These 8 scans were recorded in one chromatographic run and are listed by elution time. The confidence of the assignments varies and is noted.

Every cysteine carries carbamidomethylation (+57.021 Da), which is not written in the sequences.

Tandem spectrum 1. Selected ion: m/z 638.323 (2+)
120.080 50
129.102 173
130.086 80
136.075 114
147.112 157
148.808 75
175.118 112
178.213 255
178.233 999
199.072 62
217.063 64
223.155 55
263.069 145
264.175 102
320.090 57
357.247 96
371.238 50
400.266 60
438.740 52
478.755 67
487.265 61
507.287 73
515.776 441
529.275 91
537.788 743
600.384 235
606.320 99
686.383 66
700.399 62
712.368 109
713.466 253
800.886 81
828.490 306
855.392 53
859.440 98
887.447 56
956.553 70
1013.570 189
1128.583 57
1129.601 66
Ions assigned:
- 175.118: y1
- 199.072: b2-CH4SO
- 263.069: b2
- 320.090: b3
- 507.287: y9²⁺
- 606.320: precursor-CH4SO²⁺
- 712.368: y6-H2O
- 956.553: y8
- 1013.570: y9
Rank 1: M[Oxidation]DGLIINNDVR
Posterior probability: 55%
Other possibilities: none

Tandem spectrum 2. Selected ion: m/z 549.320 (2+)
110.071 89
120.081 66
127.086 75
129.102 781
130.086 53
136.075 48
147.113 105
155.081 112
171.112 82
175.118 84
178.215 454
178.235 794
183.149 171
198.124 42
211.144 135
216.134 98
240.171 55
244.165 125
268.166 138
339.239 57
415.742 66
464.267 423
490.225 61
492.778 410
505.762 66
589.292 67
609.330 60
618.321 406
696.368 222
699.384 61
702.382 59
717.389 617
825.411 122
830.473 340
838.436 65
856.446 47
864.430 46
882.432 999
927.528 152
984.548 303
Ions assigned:
- 129.102: y1-H2O
- 130.086: y1-NH3
- 147.113: y1
- 171.112: b2
- 240.171: a3
- 268.166: b3
- 415.742: y7²⁺
- 464.267: y8²⁺
- 492.778: y9²⁺
- 618.321: y5
- 699.384: y6-H2O
- 717.389: y6
- 830.473: y7
- 927.528: y8
- 984.548: y9
Rank 1: IGPLVGREEK
Posterior probability: 98%
Other possibilities: none

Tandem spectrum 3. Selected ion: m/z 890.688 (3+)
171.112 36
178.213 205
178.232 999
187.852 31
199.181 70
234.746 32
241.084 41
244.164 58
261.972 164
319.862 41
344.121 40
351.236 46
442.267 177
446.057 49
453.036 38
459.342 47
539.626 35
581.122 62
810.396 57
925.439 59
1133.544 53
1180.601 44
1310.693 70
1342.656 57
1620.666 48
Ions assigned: none made
Rank 1: no peptide assigned

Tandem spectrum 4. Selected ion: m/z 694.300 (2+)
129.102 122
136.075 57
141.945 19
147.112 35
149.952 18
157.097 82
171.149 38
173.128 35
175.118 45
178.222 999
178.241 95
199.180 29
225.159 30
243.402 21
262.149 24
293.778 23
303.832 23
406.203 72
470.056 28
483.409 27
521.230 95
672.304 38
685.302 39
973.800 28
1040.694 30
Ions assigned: none made
Rank 1: none found

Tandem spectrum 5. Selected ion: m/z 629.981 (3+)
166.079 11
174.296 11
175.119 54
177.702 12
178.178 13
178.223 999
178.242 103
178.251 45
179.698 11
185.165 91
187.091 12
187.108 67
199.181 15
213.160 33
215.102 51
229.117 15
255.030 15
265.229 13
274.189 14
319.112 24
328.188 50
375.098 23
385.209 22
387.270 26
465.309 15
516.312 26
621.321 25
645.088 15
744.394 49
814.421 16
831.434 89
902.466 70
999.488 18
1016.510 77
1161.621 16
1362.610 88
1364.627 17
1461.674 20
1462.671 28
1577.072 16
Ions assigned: none made
Rank 1: unassigned

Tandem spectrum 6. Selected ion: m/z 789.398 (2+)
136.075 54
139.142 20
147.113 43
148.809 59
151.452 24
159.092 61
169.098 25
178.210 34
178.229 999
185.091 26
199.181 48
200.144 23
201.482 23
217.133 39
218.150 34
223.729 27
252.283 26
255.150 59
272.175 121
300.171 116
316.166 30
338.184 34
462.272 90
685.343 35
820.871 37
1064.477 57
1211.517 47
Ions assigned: none made
Rank 1: not identified

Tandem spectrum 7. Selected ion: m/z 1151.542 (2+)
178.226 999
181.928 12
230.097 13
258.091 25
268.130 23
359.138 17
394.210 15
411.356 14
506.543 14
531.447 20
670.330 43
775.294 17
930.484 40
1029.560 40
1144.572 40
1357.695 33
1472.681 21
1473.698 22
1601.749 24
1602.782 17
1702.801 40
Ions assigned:
- 670.330: y6
- 930.484: y8
- 1029.560: y9
- 1144.572: y10
- 1357.695: y12
- 1601.749: y14
- 1702.801: y15
Rank 1: GIPCTATEDNVDVFIGGYAFR
Posterior probability: 90%
Other possibilities: none

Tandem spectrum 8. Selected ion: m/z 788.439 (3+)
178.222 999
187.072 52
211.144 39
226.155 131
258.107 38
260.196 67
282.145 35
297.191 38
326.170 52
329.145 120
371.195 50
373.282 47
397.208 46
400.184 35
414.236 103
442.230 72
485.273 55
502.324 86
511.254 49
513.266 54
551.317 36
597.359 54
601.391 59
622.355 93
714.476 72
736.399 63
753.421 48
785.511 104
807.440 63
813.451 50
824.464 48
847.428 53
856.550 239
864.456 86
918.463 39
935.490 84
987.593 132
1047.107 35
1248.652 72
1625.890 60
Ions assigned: none made
Rank 1: no reliable match

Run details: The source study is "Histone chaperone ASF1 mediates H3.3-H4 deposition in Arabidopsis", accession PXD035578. Taxonomy: Arabidopsis thaliana. Sample details: strain: Col-0; method: IP-MS, 140 min gradient, Orbitrap. Proteolytic enzyme: trypsin. Fragmented using HCD.